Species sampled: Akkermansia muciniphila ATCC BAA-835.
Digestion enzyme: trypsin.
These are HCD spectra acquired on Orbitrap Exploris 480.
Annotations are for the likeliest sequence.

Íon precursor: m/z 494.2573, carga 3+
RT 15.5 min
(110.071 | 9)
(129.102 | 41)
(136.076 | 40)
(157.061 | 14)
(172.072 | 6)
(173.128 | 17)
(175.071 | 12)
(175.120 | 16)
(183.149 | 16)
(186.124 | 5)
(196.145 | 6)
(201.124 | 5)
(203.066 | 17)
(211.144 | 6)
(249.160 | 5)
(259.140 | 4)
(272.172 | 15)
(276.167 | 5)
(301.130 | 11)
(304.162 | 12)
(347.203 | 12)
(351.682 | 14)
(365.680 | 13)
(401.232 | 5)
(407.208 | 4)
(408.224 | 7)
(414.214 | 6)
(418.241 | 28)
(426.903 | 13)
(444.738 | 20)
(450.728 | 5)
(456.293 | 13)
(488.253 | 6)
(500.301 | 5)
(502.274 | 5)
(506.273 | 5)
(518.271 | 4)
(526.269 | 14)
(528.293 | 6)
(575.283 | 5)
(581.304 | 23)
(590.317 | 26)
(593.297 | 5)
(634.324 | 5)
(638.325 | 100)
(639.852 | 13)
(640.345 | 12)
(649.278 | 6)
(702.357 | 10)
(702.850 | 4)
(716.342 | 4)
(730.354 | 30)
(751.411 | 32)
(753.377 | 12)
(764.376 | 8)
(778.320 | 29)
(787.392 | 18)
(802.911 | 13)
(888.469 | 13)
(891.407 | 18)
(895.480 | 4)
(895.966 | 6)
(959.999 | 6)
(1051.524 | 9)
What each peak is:
- H immonium, 110.071
- Y immonium, 136.076
- a2, 175.071
- y1, 175.120
- b2, 203.066
- y2-NH3, 259.140
- y2, 276.167
- internal YH, 301.130
- y3, 347.203
- b6++, 365.680
- internal YHL, 414.214
- y4, 418.241
- y11+++, 426.903
- y8++, 444.738
- b8++, 450.728
- precursor-H2O+++, 488.253
- y9++, 526.269
- internal VKYH, 528.293
- b5-H2O, 575.283
- y5, 581.304
- y10++, 590.317
- b5, 593.297
- y6, 638.325
- y11++, 639.852
- a6, 702.357
- b6, 730.354
- y7, 751.411
- y8, 888.469
- y9, 1051.524
ID: SDVKYHLGYAATR
Certainty: high, 99%
Modified residues: none; Formula: C66H101N19O20; Calculated monoisotopic mass: 1479.7470 Da; Share of listed intensity explained: 59%; Precursor neutral mass: 1479.750 Da; Order not shown by the fragments: S1-D2